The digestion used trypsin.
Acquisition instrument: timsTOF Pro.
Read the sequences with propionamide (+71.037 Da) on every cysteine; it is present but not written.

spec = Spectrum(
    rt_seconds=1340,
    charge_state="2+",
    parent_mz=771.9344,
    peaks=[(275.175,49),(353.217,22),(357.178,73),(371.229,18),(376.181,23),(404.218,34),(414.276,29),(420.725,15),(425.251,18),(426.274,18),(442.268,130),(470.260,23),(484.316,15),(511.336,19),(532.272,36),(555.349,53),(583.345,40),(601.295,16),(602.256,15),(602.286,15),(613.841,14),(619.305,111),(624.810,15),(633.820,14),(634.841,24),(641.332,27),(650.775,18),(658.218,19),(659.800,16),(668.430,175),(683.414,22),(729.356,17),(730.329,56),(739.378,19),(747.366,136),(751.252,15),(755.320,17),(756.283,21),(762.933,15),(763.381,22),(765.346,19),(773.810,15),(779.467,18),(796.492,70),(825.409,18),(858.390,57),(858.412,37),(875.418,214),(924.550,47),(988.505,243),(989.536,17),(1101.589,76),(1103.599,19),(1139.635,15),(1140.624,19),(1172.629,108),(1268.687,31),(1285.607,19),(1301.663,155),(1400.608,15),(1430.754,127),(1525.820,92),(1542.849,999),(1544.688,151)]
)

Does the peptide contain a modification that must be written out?
No, nothing to report.

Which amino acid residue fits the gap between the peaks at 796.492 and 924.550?
A residue mass of 128.059, that of glutamine (Q), matches the observed gap of 128.058.

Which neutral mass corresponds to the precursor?
1541.854 Da, where the mass equals 2 times (m/z − 1.00728).

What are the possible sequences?
IKEALIQQSQEQK
Posterior probability: 99%

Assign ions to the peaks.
{"275.175": "y2", "353.217": "b3-H2O", "371.229": "b3", "404.218": "y3", "442.268": "b4", "532.272": "y4", "555.349": "b5", "601.295": "y5-H2O", "602.286": "y5-NH3", "619.305": "y5", "634.841": "b11++", "668.430": "b6", "729.356": "y6-H2O", "730.329": "y6-NH3", "747.366": "y6", "762.933": "p-H2O++", "779.467": "b7-NH3", "796.492": "b7", "858.390": "y7-NH3", "875.418": "y7", "924.550": "b8", "988.505": "y8", "1101.589": "y9", "1139.635": "b10", "1172.629": "y10", "1268.687": "b11", "1301.663": "y11", "1542.849": "p"}

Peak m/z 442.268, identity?
The ion observed at m/z 442.268 is b4. It represents the first 4 residues (IKEA), charge 1+.